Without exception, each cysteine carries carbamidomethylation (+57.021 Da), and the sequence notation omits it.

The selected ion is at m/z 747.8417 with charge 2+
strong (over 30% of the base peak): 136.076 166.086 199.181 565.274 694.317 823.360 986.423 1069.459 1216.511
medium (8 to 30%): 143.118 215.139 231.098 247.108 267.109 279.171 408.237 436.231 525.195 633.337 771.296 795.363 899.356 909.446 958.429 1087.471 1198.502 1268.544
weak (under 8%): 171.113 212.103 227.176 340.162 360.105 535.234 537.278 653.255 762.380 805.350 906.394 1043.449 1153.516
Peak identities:
- 136.076: Imm-Y
- 143.118: a(2)
- 166.086: y(1)
- 171.113: b(2)
- 231.098: internal-TE
- 267.109: internal-HE
- 279.171: y(2)
- 408.237: a(4)
- 436.231: b(4)
- 525.195: internal-HEEE
- 535.234: b(9)-H2O++
- 537.278: a(5)
- 565.274: b(5)
- 694.317: b(6)
- 795.363: a(7)
- 805.350: b(7)-H2O
- 823.360: b(7)
- 958.429: a(8)
- 986.423: b(8)
- 1069.459: b(9)-H2O
- 1087.471: b(9)
- 1198.502: b(10)-H2O
- 1216.511: b(10)
Proposed sequence: AVQHEEEYTELF
P(correct): 0.99
Other possibilities: n/a
Elemental formula: C67H95N15O24; Matched intensity: 77%; Cleavages seen: 9 of 11; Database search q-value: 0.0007; From protein: Propionyl-CoA carboxylase beta chain, mitochondrial (pccb-1, Q20676); Organism: Caenorhabditis elegans; Specificity: one end was not made by the enzyme; Residues whose order the peaks leave open: A1-V2, Q3-H4

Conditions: The sample material stems from Caenorhabditis elegans. The sample: strain: syp-4::ha(ie29); gfp::cosa-1(meIs8); genotype: HA-tagged SYP-4, GFP-tagged COSA-1; material: meiotic nuclei from germline; time: young adult (48 hours after L1); medium: peptone-enriched nematode growth medium with E. coli OP50; treatment: bait: anti-HA antibody (SYP-4::HA); extract: anti-HA immunoprecipitation, in-gel digestion. Proteolytic enzyme: chymotrypsin.